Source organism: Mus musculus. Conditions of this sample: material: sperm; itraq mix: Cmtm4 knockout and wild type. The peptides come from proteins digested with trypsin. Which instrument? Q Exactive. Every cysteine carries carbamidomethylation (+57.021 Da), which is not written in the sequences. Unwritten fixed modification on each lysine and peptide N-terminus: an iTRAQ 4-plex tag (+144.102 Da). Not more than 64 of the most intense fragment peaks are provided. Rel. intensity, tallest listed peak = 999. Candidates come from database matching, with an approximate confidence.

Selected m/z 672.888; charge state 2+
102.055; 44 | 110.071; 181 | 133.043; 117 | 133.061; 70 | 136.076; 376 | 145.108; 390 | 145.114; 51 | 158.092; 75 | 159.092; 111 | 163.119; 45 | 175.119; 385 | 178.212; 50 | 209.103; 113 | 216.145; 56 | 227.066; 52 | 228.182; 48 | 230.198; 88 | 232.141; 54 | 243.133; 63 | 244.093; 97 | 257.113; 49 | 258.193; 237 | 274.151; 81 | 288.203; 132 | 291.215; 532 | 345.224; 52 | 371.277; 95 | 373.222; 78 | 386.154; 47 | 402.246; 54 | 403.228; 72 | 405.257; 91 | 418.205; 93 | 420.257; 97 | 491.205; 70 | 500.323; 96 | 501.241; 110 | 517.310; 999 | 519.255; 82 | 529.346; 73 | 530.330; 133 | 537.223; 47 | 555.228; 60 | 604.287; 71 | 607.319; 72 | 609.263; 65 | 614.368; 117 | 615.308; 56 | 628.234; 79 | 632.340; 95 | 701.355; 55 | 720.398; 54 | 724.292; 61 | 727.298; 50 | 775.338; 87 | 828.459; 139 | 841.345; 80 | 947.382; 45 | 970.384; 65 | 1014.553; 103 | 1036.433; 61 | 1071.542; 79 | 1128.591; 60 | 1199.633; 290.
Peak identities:
102.055  Imm-E
145.108  tag ion
230.198  a1
258.193  b1
291.215  y1
371.277  b2
402.246  y2-H2O
403.228  y2-NH3
420.257  y2
500.323  b3
517.310  y3
614.368  b4
615.308  y4-NH3
632.340  y4
828.459  b6
Ranked matches:
1. LIENVDPEK: 90%
Modified residues: only the fixed ones
Chemical formula: C54[13C]6H101N13[15N]2O19
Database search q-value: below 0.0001